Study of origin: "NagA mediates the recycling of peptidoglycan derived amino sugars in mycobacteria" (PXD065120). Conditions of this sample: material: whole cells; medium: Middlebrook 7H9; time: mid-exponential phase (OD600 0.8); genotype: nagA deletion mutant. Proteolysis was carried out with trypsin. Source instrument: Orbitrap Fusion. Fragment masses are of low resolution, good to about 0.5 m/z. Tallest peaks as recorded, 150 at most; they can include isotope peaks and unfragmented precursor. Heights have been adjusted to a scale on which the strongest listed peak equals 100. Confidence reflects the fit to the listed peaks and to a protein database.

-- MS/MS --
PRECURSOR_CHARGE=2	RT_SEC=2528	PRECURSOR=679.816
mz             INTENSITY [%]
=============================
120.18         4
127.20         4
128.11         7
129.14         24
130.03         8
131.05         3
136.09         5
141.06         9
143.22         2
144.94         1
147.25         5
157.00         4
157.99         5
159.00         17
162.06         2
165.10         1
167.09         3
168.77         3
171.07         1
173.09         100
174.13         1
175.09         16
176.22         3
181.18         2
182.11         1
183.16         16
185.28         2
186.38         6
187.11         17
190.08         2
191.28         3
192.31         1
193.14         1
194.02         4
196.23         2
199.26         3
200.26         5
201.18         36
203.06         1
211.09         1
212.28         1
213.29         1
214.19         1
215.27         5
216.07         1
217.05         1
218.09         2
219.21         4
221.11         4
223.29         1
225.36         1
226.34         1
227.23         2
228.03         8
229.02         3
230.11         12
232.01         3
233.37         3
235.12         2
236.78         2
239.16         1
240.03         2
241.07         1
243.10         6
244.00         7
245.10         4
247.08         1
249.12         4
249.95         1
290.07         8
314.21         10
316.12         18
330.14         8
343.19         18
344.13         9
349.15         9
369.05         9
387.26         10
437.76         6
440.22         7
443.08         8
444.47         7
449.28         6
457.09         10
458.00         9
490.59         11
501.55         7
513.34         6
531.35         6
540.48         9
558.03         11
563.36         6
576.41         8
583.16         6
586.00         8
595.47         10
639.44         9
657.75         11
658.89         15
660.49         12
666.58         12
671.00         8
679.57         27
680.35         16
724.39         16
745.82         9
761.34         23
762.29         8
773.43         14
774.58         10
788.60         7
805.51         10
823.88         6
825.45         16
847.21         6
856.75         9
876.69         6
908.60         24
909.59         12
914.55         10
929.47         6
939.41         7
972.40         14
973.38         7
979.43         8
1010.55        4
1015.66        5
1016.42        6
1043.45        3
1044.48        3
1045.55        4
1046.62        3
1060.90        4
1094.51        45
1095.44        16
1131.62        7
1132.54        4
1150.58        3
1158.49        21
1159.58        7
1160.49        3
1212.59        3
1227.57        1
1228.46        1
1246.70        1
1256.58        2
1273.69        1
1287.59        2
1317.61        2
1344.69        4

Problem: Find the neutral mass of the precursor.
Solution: Neutral mass: 1357.617 Da; formula: (m/z − 1.00728) × 2.

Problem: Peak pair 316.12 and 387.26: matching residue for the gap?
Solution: The distance between the peaks is 71.14, which fits the residue mass of alanine (A), 71.04.

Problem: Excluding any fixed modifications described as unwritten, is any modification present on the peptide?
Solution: Yes, it has oxidation on M8.

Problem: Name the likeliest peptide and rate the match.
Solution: TVDAFTEM[+15.9949]VSSR [very high]

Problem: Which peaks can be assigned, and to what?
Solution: 175.09 -> y1, 349.15 -> y3, 724.39 -> y6, 825.45 -> y7, 972.40 -> y8, 1043.45 -> y9, 1158.49 -> y10, 201.18 -> b2, 316.12 -> b3, 387.26 -> b4, 1010.55 -> b9, 183.16 -> b2-H2O, 173.09 -> a2, 120.18 -> immonium F, 973.38 -> y8 13C, 1159.58 -> y10 13C

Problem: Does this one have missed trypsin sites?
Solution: It has none.

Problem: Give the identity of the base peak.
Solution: At m/z 173.09: a2, corresponding to the first 2 residues (TV), charge 1+, minus CO.

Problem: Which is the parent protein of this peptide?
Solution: SUF system FeS assembly protein (MSMEI_3047, I7G8I2), residues 90 to 101.